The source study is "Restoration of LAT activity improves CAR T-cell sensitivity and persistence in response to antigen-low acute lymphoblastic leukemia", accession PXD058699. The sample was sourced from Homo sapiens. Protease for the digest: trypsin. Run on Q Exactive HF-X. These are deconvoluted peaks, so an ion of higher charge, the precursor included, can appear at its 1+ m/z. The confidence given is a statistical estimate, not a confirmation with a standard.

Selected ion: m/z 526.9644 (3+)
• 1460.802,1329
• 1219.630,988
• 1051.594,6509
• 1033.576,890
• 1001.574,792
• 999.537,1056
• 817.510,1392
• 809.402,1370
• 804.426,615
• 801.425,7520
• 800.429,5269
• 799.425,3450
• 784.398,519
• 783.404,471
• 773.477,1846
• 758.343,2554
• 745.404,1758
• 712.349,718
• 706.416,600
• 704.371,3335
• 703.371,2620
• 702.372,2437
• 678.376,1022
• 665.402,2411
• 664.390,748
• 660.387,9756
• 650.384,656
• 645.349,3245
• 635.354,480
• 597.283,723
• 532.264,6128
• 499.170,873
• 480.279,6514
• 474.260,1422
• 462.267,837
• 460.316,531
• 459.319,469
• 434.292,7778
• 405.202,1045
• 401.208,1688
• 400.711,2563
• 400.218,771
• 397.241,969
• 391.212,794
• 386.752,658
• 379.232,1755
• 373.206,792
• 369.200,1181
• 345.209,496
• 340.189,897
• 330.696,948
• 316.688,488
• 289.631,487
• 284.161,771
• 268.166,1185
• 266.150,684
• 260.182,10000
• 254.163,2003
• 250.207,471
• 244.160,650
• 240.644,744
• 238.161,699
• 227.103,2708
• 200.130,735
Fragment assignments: none made
Best match: unknown